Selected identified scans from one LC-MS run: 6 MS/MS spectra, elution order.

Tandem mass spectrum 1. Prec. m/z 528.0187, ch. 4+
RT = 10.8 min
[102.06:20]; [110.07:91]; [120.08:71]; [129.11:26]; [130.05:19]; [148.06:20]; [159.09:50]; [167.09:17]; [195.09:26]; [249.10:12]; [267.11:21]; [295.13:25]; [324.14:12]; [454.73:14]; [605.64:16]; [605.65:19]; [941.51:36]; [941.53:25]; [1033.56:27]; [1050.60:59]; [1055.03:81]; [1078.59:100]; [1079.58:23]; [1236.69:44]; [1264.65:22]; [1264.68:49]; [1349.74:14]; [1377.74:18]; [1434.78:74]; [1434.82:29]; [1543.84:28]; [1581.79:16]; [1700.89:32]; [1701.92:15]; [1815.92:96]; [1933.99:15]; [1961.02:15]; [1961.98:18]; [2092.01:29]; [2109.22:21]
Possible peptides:
1. TGRKRNVEHWIGHENFE, 99%
Source protein: UDP-glucuronic acid decarboxylase 1 (UXS1, Q8NBZ7)
Location: 123-139
Fragment ions: 148.06 [y1], 295.13 [y2], 941.53 [b8], 1078.59 [b9], 1264.68 [b10], 1377.74 [b11], 1434.78 [b12], 1700.89 [b14], 605.64 [b15 3+], 1961.98 [b16], 130.05 [y1-H2O], 1933.99 [y15-NH3], 1050.60 [a9], 1236.69 [a10], 1055.03 [precursor 2+], 102.06 [immonium E], 159.09 [immonium W], 1079.58 [b9 13C]

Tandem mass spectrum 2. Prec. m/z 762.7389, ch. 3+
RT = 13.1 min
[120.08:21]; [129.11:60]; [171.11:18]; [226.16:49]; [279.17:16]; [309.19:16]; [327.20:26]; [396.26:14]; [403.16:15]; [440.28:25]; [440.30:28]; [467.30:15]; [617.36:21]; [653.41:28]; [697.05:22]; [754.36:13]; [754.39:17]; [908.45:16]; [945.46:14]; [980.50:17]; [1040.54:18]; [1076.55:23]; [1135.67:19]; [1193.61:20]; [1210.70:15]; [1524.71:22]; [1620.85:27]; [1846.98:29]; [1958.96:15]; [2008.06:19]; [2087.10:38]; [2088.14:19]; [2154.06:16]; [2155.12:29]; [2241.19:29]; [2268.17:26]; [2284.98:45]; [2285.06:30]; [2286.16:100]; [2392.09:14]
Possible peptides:
1. TPKIQVYSRHPAENGKSNFL, 90%
Source protein: Beta-2-microglobulin (B2M, P61769)
Location: 24-43
Fragment ions: 279.17 [y2], 908.45 [y8], 1076.55 [y10], 1846.98 [y16], 980.50 [y17 2+], 2088.14 [y18], 327.20 [b3], 440.28 [b4], 1210.70 [b10], 754.39 [b13 2+], 2008.06 [b18], 2155.12 [b19], 309.19 [b3-H2O], 1193.61 [b10-NH3], 171.11 [a2], 467.30 [internal PKIQ], 120.08 [immonium F]

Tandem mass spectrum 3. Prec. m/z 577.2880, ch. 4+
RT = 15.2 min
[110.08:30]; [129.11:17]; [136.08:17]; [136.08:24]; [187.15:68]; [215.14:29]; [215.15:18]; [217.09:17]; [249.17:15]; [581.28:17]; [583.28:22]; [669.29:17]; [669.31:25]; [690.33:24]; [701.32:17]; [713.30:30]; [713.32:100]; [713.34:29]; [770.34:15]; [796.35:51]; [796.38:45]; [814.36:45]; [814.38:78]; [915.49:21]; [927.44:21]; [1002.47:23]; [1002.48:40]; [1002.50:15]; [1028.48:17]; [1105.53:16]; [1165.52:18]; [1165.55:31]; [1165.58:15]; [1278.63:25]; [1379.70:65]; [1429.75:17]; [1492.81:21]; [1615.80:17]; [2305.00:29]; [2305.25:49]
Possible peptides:
1. TPRENDTITIYSTINHSKES, 90%
Source protein: SLAM family member 6 (SLAMF6, Q96DU3)
Location: 299-318
Fragment ions: 701.32 [y6], 915.49 [y8], 1002.48 [y9], 1165.55 [y10], 583.28 [y10 2+], 1278.63 [y11], 1379.70 [y12], 690.33 [y12 2+], 1492.81 [y13], 713.32 [b6], 814.38 [b7], 927.44 [b8], 1028.48 [b9], 217.09 [y2-H2O], 796.38 [y7-H2O], 581.28 [b5-NH3], 796.35 [b7-H2O], 187.15 [internal TI-CO], 215.14 [internal TI], 136.08 [immonium Y]

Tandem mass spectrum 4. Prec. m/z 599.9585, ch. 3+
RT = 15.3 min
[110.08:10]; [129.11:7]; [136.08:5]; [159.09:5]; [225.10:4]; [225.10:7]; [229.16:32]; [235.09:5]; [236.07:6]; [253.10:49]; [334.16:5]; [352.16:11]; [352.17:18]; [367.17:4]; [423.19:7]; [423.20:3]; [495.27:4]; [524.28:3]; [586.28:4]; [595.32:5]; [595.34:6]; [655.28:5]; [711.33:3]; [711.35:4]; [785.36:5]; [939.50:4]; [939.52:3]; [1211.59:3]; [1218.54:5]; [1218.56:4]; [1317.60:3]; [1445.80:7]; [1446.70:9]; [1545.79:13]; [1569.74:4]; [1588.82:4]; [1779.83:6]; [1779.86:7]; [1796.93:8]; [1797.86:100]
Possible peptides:
1. DHVAYSWSEKAGTHPL, 99%
Source protein: Signaling lymphocytic activation molecule (SLAMF1, Q13291)
Location: 170-185
Fragment ions: 229.16 [y2], 524.28 [y5], 595.32 [y6], 939.50 [y9], 1446.70 [y13], 1545.79 [y14], 253.10 [b2], 352.17 [b3], 423.20 [b4], 586.28 [b5], 1569.74 [b14], 785.36 [b14 2+], 235.09 [b2-H2O], 334.16 [b3-H2O], 655.28 [b6-H2O], 225.10 [a2], 1797.86 [precursor], 159.09 [immonium W]

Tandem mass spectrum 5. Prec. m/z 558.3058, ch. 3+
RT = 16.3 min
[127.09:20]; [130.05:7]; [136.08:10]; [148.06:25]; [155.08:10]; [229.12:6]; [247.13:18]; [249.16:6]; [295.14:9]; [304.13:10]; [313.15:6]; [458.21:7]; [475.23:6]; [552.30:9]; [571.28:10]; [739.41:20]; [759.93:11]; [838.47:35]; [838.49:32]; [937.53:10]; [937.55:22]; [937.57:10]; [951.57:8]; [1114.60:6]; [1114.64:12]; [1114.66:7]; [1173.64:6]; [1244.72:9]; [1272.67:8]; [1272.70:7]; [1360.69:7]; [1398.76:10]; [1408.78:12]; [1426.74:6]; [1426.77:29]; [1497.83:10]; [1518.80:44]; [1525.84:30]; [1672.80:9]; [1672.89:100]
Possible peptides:
1. GPGTYIPRKEVEVVE, 90%
Source protein: Major vault protein (MVP, Q14764)
Location: 147-161
Fragment ions: 148.06 [y1], 247.13 [y2], 475.23 [y4], 1518.80 [y13], 759.93 [y13 2+], 155.08 [b2], 313.15 [b4], 1426.77 [b13], 1525.84 [b14], 130.05 [y1-H2O], 229.12 [y2-H2O], 295.14 [b4-H2O], 458.21 [b5-H2O], 571.28 [b6-H2O], 1408.78 [b13-H2O], 127.09 [a2], 552.30 [precursor-H2O 3+], 1672.89 [precursor], 739.41 [internal PRKEVE], 136.08 [immonium Y]

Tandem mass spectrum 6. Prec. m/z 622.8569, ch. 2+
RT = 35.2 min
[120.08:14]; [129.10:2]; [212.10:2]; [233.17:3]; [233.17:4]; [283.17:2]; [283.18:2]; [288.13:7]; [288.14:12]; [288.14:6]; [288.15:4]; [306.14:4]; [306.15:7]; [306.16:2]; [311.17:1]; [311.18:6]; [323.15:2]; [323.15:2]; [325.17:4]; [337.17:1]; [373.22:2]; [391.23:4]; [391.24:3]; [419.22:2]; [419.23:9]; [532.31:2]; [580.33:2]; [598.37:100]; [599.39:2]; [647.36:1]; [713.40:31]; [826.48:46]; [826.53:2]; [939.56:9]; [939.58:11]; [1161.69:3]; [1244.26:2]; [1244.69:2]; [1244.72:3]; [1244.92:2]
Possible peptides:
1. VQLAVSDLLCAL, 90%
Source protein: P2Y purinoceptor 11 (P2RY11, Q96G91)
Location: 69-80
Fragment ions: 306.15 [y3], 419.23 [y4], 532.31 [y5], 647.36 [y6], 598.37 [b6], 713.40 [b7], 826.48 [b8], 939.56 [b9], 288.14 [y3-H2O], 580.33 [b6-H2O], 1244.72 [precursor]

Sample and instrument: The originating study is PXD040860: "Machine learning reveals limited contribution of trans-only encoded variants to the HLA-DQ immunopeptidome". Biological source: Homo sapiens. The peptides were measured without protease digestion. For these measurements the instrument was TripleTOF 5600.